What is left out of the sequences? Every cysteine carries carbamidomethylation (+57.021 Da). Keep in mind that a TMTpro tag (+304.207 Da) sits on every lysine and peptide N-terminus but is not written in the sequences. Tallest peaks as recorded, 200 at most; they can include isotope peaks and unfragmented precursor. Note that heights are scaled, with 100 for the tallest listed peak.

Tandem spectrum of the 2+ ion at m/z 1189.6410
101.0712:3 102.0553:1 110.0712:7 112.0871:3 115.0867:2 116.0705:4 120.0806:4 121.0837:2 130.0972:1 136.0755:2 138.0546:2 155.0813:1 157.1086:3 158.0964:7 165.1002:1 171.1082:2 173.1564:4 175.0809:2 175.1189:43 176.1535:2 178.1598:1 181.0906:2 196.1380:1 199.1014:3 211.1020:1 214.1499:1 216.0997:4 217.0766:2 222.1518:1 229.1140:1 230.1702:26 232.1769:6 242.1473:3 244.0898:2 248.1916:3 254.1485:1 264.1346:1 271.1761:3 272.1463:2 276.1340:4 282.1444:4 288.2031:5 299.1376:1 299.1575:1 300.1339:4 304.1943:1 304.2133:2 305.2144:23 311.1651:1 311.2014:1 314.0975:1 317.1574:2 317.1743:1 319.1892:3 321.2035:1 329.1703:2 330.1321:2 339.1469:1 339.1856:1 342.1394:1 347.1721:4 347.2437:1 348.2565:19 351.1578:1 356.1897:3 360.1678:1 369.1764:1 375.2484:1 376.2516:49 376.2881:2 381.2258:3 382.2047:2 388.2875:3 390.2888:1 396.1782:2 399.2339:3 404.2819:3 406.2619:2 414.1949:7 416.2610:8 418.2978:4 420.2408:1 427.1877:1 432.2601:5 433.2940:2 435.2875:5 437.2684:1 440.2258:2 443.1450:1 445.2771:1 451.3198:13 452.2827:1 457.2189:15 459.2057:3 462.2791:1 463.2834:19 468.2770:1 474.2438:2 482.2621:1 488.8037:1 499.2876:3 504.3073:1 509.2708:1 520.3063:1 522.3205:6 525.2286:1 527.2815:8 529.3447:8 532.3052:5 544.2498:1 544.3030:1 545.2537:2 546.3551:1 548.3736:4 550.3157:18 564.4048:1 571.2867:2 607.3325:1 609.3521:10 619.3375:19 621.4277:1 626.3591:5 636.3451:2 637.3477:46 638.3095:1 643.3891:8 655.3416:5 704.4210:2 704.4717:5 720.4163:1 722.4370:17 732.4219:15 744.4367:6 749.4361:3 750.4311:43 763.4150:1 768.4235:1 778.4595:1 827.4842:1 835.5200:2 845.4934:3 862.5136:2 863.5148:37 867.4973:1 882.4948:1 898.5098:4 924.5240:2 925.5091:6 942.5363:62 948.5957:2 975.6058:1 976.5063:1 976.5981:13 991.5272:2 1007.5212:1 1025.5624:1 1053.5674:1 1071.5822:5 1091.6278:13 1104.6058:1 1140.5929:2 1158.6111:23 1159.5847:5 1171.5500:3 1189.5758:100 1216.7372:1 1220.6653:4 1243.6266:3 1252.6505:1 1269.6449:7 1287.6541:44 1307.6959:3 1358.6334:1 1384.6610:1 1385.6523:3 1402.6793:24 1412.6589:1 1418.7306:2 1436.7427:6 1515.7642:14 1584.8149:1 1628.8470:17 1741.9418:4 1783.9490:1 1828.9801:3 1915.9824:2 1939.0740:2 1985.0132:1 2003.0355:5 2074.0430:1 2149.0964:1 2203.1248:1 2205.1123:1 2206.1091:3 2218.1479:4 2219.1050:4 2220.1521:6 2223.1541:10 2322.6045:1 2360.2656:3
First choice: ASSSILIDESEPTTNIQIR (99%)
Modifications: only the fixed ones; Formula: C95[13C]7H173N25[15N]2O37; Monoisotopic mass: 2377.2661 Da; Matched intensity: 63%; Bonds covered: 17 of 18; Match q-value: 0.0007; Protein match: NSFL1 cofactor p47 (NSFL1C, Q9UNZ2); Residues whose order the peaks leave open: P12-T13
Assigned peaks: y1 = 175.1189; y2 = 288.2031; y3 = 416.2610; y4 = 529.3447; y5 = 643.3891; y6 = 744.4367; y8 = 942.5363; y9 = 1071.5822; y10 = 1158.6111; y11 = 1287.6541; y12 = 1402.6793; y13 = 1515.7642; y14 = 1628.8470; y15 = 1741.9418; y16 = 1828.9801; y17 = 1915.9824; y18 = 2003.0355; b1 = 376.2516; b2 = 463.2834; b3 = 550.3157; b4 = 637.3477; b5 = 750.4311; b6 = 863.5148; b7 = 976.5981; b8 = 1091.6278; b9 = 1220.6653; b10 = 1307.6959; b11 = 1436.7427; y1-H2O = 157.1086; y2-NH3 = 271.1761; y3-NH3 = 399.2339; y5-NH3 = 626.3591; y8-H2O = 924.5240; y8-NH3 = 925.5091; y9-H2O = 1053.5674; y10-H2O = 1140.5929; y11-H2O = 1269.6449; y12-H2O = 1384.6610; y12-NH3 = 1385.6523; y18-H2O = 1985.0132; b2-H2O = 445.2771; b3-H2O = 532.3052; b4-H2O = 619.3375; b5-H2O = 732.4219; b11-H2O = 1418.7306; b17-NH3 = 2074.0430; a1 = 348.2565; a2 = 435.2875; a3 = 522.3205; a4 = 609.3521; a5 = 722.4370; a6 = 835.5200; int(TN) = 216.0997; int(NIQ) = 356.1897; int(PTTN) = 414.1949; int(PTTNI) = 527.2815; int(PTTNIQ) = 655.3416; imm. Q = 101.0712; imm. E = 102.0553; imm. R-NH3 = 112.0871; tag ion = 305.2144

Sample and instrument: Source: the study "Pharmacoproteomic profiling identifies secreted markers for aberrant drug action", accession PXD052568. The sample was sourced from Homo sapiens. The sample: strain: HepaRG. The digestion used trypsin.